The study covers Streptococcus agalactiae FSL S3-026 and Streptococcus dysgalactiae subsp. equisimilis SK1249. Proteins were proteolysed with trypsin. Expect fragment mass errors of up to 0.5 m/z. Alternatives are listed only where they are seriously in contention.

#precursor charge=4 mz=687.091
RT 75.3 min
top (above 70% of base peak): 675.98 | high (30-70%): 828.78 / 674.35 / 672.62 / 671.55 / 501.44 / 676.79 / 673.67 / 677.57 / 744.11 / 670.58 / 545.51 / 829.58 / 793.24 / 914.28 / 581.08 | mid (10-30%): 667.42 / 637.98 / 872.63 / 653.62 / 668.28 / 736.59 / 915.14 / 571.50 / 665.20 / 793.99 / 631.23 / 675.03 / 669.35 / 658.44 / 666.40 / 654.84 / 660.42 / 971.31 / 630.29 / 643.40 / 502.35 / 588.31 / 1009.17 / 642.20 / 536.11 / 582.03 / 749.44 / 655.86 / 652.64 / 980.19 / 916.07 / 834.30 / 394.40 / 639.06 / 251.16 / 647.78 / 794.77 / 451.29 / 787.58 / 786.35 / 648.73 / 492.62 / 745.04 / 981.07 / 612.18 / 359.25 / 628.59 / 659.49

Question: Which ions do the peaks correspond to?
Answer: 501.44: y4, 786.35: y7, 545.51: y10²⁺, 736.59: y14²⁺, 980.19: y19²⁺, 359.25: b3, 588.31: b6, 637.98: b13²⁺, 744.11: b15²⁺, 872.63: b18²⁺, 1009.17: b21²⁺, 793.24: y15²⁺ or b16²⁺, 828.78: y16²⁺ or b17²⁺, 914.28: y18²⁺ or b19-H2O²⁺, 502.35: y4 isotope

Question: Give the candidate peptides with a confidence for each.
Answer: NMITGAAQMDGAILVVASTDGPMPQTR 99%

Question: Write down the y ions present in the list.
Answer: y4, y7, y10, y14 and y19.

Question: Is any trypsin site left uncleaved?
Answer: It has none.

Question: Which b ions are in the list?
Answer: b3, b6, b13, b15, b18 and b21.

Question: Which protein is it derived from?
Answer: Elongation factor Tu (tuf, Q8E645, Streptococcus agalactiae), residues 94 to 120; it is shared, with other genes numbering 1.